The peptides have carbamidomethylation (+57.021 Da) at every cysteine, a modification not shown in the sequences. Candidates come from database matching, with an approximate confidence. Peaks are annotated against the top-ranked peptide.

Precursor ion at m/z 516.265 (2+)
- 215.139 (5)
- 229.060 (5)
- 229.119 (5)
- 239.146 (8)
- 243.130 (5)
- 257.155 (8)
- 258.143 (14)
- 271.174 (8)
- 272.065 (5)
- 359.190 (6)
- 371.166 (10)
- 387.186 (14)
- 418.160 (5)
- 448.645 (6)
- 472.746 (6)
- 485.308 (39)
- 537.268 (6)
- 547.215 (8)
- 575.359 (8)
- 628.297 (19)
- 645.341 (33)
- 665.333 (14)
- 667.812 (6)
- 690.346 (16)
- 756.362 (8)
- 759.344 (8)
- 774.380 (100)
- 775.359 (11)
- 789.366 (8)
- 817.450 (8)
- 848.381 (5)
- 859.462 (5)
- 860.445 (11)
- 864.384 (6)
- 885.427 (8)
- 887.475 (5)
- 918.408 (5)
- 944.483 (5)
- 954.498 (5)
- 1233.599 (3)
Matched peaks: 485.308: y4 | 645.341: y5 | 774.380: y6 | 887.475: y7 | 944.483: y8 | 472.746: y8^2 | 258.143: b3 | 387.186: b4 | 547.215: b5 | 885.427: b8 | 756.362: y6-H2O | 359.190: a4
Peptide call: SGIECPIQK (99%)
Elemental formula: C43H74N12O15S
Share of listed intensity explained: 53%
Cleavages seen: 6 of 8
Source protein: NPC intracellular cholesterol transporter 2 (NPC2, C1BHY0)
Position in protein: 96-104
Residues whose order the peaks leave open: P6-Q8

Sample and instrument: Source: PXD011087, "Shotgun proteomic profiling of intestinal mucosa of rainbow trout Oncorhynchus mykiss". Sample: Oncorhynchus mykiss. Digest: trypsin. These spectra were measured on TripleTOF 5600.